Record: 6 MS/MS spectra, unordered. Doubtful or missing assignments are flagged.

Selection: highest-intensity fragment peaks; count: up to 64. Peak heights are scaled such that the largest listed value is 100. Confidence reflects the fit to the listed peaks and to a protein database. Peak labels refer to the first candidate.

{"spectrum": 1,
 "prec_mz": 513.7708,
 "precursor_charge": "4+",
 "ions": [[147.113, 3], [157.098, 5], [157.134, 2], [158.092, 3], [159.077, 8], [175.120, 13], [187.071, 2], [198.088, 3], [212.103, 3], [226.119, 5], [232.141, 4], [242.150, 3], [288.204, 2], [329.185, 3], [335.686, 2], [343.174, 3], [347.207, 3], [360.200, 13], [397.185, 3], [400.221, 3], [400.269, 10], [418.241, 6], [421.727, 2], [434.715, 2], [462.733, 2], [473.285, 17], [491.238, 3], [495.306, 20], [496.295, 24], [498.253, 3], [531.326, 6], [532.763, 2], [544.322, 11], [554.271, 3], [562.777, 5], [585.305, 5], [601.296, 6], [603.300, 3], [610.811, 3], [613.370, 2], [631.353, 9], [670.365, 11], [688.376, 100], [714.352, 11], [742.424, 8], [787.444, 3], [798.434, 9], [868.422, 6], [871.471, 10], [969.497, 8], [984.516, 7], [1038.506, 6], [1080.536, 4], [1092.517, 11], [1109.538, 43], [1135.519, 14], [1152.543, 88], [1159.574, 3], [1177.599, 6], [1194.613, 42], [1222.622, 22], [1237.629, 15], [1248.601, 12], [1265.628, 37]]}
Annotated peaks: y(1)+ (175.12) | y(2)+ (232.14) | y(3)+ (360.20) | y(4)+ (473.29) | y(5)+ (544.32) | y(6)+ (631.35) | y(7)+ (688.38) | y(8)+ (787.44) | b(3)+ (329.19) | b(8)++ (462.73) | b(9)++ (491.24) | b(10)+ (1038.51) | b(11)+ (1152.54) | b(12)+ (1265.63) | y(1)-NH3+ (158.09) | y(3)-NH3+ (343.17) | y(7)-H2O+ (670.37) | y(7)-H2O++ (335.69) | b(11)-NH3+ (1135.52) | b(12)-NH3+ (1248.60) | a(12)+ (1237.63) | int. VG (157.10) | int. SA (159.08) | int. GE (187.07) | int. LQ (242.15) | int. SALQ (400.22)
Assignment: KEAK(+43.01)THGEGGNLVGSALQGR
Posterior probability: 0.75
Also possible: K(+43.01)EAKTHGEGGNLVGSALQGR (0.05)

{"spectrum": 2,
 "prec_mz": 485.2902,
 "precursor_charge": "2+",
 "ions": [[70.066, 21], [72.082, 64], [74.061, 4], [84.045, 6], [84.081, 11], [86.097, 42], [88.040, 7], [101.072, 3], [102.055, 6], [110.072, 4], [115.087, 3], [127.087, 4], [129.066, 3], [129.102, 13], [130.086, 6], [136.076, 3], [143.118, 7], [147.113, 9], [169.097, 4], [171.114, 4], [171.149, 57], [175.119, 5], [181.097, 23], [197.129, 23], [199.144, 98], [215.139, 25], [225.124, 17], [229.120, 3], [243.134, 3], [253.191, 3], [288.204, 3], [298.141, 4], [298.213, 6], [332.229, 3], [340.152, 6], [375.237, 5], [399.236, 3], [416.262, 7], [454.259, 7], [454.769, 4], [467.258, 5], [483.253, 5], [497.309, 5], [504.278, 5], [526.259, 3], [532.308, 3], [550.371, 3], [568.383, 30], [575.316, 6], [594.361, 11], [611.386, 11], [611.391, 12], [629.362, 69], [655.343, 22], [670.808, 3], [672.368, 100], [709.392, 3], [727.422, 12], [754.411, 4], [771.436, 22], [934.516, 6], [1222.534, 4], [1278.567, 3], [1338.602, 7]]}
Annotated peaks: y(1)+ (147.11) | y(3)+ (375.24) | y(4)+ (504.28) | y(5)+ (575.32) | y(6)+ (672.37) | y(7)+ (771.44) | b(2)+ (199.14) | b(3)+ (298.21) | y(1)-H2O+ (129.10) | y(1)-NH3+ (130.09) | y(6)-NH3+ (655.34) | y(7)-NH3+ (754.41) | a(2)+ (171.15) | int. PA (169.10) | int. VP (197.13) | int. PAE (298.14) | int. PAEGK(+43.01) (526.26) | imm(P) (70.07) | imm(V) (72.08) | imm(E-H2O) (84.05) | imm(K-NH3) (84.08) | imm(E) (102.06)
Assignment: VVVPAEGK(+43.01)K
Posterior probability: 0.90
Elemental formula: C43H76N12O13
Precursor mass error: +0.4 ppm
Order not shown by the fragments: G7-K8

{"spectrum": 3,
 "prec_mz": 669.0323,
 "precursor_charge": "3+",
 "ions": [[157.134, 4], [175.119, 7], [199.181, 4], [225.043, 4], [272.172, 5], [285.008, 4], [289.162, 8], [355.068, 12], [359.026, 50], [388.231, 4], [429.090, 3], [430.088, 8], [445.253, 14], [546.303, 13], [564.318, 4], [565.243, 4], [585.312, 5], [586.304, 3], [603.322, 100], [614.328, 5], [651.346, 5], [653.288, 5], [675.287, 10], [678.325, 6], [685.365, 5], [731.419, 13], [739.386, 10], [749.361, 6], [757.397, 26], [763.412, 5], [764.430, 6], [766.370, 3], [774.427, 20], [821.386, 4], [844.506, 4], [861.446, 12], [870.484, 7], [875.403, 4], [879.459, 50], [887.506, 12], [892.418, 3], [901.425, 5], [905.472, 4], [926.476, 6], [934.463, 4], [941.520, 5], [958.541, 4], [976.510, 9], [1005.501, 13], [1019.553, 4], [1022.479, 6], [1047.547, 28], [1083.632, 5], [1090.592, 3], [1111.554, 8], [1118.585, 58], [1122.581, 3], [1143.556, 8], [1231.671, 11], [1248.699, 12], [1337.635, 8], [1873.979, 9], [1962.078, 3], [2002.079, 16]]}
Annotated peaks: y(1)+ (175.12) | y(3)+ (289.16) | y(4)+ (388.23) | y(5)+ (445.25) | y(6)+ (546.30) | y(7)+ (603.32) | y(8)+ (774.43) | y(9)+ (887.51) | y(10)+ (958.54) | b(5)+ (564.32) | b(6)+ (651.35) | b(7)+ (764.43) | b(8)+ (879.46) | b(9)+ (976.51) | b(10)+ (1047.55) | b(11)+ (1118.59) | b(12)+ (1231.67) | y(7)-H2O+ (585.31) | y(8)-NH3+ (757.40) | y(9)-NH3+ (870.48) | y(10)-NH3+ (941.52) | y(19)-H2O+ (1873.98) | b(8)-H2O+ (861.45) | a(2)+ (199.18) | a(10)+ (1019.55) | a(11)+ (1090.59)
Assignment: LLAEHSLDPAAIK(+43.01)GTGVGGR
Posterior probability: 0.90
Elemental formula: C86H145N27O28
Precursor mass error: -0.1 ppm
Order not shown by the fragments: L1-H5

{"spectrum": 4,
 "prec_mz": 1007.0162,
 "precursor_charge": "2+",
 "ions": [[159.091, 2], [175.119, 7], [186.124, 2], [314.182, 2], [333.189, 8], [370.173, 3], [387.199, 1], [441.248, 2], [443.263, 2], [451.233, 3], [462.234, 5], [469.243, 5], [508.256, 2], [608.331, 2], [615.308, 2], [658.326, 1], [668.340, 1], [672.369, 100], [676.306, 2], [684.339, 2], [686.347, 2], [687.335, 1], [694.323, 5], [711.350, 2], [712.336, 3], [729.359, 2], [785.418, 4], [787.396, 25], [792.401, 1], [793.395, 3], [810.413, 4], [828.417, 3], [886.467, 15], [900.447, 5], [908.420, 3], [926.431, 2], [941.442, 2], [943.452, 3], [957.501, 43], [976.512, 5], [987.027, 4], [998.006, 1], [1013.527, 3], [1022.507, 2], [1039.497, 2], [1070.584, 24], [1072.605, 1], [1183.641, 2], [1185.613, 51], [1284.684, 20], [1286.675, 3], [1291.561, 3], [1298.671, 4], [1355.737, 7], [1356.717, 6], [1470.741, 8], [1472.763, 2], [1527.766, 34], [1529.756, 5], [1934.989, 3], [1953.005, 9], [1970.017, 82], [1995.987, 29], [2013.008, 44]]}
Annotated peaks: y(1)+ (175.12) | y(3)+ (333.19) | y(4)+ (462.23) | y(6)+ (672.37) | y(7)+ (787.40) | y(8)+ (886.47) | y(9)+ (957.50) | y(10)+ (1070.58) | y(11)+ (1185.61) | y(12)+ (1284.68) | y(14)+ (1470.74) | y(15)+ (1527.77) | b(8)+ (729.36) | b(9)+ (828.42) | b(10)+ (943.45) | b(5)-NH3+ (469.24) | b(8)-H2O+ (711.35) | b(8)-NH3+ (712.34) | b(9)-H2O+ (810.41) | b(10)-NH3+ (926.43) | b(11)-NH3+ (1039.50) | parent-H2O++ (998.01) | int. GTGK(+43.01) (387.20)
Assignment: VGTGK(+43.01)GDAVDIAVDPIEGTR
Posterior probability: 0.90
Elemental formula: C84H141N25O32
Precursor mass error: +0.2 ppm
Order not shown by the fragments: V1-K5, D7-A8, P15-I16, G18-T19

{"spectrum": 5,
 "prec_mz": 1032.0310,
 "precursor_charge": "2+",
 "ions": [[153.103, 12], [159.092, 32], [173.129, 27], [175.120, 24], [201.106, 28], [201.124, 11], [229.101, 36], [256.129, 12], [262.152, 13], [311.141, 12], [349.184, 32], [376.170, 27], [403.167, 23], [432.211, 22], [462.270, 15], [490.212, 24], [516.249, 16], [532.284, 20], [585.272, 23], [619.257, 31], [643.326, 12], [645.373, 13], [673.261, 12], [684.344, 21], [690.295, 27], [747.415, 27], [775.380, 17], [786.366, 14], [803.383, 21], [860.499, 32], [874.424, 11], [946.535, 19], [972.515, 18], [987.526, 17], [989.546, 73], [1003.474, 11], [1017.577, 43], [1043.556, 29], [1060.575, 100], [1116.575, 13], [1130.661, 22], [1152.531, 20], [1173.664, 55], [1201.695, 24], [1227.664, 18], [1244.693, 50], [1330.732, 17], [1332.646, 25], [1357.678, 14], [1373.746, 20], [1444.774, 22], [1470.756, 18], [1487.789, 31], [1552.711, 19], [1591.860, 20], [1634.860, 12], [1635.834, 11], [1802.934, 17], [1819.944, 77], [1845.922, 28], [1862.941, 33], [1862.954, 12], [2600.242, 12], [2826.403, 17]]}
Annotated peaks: y(1)+ (175.12) | y(2)+ (262.15) | y(3)+ (349.18) | y(4)+ (462.27) | y(6)+ (747.42) | y(7)+ (860.50) | y(8)+ (989.55) | y(9)+ (1060.58) | y(10)+ (1173.66) | y(11)+ (1244.69) | y(12)+ (1373.75) | y(13)+ (1487.79) | y(14)+ (1634.86) | y(16)+ (1862.94) | b(2)+ (201.12) | y(8)-NH3+ (972.52) | y(9)-NH3+ (1043.56) | y(11)-NH3+ (1227.66) | y(13)-NH3+ (1470.76) | y(16)-NH3+ (1845.92) | a(2)+ (173.13) | int. PM-CO (201.11) | int. PM (229.10) | int. PMF (376.17) | int. PMFN (490.21) | int. PMFNE (619.26) | int. PMFNEA (690.30)
Assignment: TVPMFNEALAELNK(+43.01)ISSR
Posterior probability: 0.90
Elemental formula: C89H147N25O29S
Precursor mass error: -2.1 ppm
Order not shown by the fragments: T1-V2, P3-M4, N13-K14

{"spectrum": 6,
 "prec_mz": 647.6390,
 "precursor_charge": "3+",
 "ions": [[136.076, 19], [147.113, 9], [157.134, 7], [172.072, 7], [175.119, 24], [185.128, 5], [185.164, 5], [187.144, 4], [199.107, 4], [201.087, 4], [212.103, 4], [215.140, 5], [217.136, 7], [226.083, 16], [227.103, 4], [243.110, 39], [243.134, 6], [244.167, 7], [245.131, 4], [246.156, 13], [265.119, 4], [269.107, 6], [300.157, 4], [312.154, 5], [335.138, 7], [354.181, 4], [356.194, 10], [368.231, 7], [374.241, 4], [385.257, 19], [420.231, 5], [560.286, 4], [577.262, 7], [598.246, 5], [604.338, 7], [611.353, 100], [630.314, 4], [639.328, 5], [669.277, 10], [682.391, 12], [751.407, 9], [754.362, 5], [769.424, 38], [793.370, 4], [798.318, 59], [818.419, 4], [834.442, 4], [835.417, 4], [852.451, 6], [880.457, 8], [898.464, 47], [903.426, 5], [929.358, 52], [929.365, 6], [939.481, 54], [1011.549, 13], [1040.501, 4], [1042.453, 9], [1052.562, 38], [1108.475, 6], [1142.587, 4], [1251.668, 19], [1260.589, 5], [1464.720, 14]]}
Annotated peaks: y(1)+ (175.12) | y(3)+ (385.26) | y(5)+ (611.35) | y(6)+ (682.39) | y(7)+ (769.42) | y(8)+ (898.46) | y(9)+ (1011.55) | y(10)+ (1142.59) | b(2)+ (269.11) | b(6)+ (598.25) | b(7)+ (669.28) | b(7)++ (335.14) | b(8)+ (798.32) | b(9)+ (929.36) | b(10)+ (1042.45) | y(3)-NH3+ (368.23) | y(7)-H2O+ (751.41) | y(8)-H2O+ (880.46) | int. PE-CO (199.11) | int. AE (201.09) | int. IE-CO (215.14) | int. MI-CO (217.14) | int. PE (227.10) | int. IE (243.13) | int. MI (245.13)
Assignment: MHGGSQAEMIESAPEPIR at M+1
Posterior probability: 0.99
Elemental formula: C80H130N24O28S2
Order not shown by the fragments: M1-H2, G3-Q6, P14-E15, P16-I17

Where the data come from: Sampled organism(s): Enterobacter cloacae. Protease: trypsin. The instrument was Q Exactive Plus. Fragment peaks have been charge-reduced to 1+ wherever their charge could be determined.